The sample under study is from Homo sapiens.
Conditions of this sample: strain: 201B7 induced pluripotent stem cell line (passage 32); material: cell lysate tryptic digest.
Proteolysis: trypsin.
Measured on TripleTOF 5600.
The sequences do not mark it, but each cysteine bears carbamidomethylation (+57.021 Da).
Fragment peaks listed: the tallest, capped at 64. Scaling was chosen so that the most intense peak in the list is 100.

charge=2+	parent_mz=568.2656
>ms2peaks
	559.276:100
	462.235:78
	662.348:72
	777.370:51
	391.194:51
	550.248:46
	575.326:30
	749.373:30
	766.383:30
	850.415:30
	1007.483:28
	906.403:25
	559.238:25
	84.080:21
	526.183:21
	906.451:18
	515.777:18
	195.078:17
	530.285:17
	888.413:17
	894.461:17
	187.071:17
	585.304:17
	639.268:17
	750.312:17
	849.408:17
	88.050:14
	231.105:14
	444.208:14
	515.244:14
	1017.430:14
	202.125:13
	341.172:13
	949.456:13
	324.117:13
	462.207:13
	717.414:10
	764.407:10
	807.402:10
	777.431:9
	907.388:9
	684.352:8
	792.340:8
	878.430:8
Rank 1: QTEDSLASER
ID confidence: very strong
Lower-ranked matches: none close
Share of listed intensity explained: 34%; Backbone bonds with an ion: 7 of 9; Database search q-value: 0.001; From protein: Kinectin (KTN1, Q86UP2); Observed mass: 1134.517 Da; Order not fixed by the main ion series: S8-R10
What each peak is: {"y3": 391.194, "y4": 462.235, "y5": 575.326, "y6": 662.348, "y7": 777.370, "y8": 906.403, "y9": 1007.483, "y8-H2O": 888.413}